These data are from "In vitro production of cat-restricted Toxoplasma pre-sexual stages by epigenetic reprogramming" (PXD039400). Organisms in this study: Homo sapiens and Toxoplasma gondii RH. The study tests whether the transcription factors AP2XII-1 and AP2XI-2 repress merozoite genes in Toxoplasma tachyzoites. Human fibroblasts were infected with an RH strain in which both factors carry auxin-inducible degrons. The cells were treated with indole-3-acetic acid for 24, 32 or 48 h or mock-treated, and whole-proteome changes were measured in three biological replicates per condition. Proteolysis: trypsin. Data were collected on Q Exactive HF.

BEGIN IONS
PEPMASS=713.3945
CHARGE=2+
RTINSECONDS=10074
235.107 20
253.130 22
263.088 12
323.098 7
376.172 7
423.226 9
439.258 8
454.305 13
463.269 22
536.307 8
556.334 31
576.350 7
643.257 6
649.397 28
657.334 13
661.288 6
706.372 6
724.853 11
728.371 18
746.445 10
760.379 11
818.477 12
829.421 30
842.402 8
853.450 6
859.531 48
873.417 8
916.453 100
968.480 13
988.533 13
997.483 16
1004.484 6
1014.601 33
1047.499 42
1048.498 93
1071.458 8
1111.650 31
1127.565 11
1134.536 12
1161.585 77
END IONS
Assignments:
mz,ion
253.130,y2
463.269,y4
556.334,y10^2
576.350,y5
818.477,y7
1014.601,y9
1111.650,y10
Top candidate: EANPPVEILPLPH, almost certain
Modified residues: none | Theoretical neutral mass: 1424.7664 Da | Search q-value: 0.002 | Protein: Succinate dehydrogenase [ubiquinone] iron-sulfur subunit, mitochondrial (BN1205_030620, B9PZR3) | Location: 161-173 | Species: Toxoplasma gondii | Order not fixed by the main ion series: E1-N3, P5-V6, E7-I8, P10-L11, P12-H13